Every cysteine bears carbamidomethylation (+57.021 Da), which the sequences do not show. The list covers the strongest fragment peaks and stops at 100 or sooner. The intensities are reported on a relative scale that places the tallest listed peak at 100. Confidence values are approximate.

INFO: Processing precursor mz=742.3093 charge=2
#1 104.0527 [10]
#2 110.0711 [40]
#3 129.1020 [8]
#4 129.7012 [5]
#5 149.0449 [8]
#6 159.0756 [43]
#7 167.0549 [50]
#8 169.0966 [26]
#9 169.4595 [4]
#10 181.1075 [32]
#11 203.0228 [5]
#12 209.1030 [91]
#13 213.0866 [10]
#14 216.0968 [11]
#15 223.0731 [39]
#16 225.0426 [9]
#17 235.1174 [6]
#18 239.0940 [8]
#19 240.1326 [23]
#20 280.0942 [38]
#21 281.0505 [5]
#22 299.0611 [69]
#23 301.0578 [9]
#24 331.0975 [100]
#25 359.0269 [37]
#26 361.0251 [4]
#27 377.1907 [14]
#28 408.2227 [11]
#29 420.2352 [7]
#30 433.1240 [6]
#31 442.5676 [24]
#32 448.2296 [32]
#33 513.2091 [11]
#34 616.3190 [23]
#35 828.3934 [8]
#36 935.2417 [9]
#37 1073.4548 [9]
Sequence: HAPAAPAPDMGGMGGM(+15.99) - probable, 90%
Mods: oxidation on M16
Precursor error: -0.9 ppm
Share of listed intensity explained: 50%
Bonds covered: 7 of 15
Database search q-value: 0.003
Precursor neutral mass: 1482.604 Da
Peptide ends: one end was not made by the enzyme
Assignments: immonium M = 104.05 | immonium H = 110.07 | y2-CH4SO = 159.08 | a2 = 181.11 | b2 = 209.10 | y3-CH4SO = 216.10 | y2 = 223.07 | internal APA = 240.13 | y3 = 280.09 | b4 = 377.19 | internal PAAPA = 408.22 | a5 = 420.24 | b5 = 448.23 | b7 = 616.32 | b9 = 828.39

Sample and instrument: The sample: material: cell pellet. The digest was prepared with trypsin. Instrument used: Q Exactive.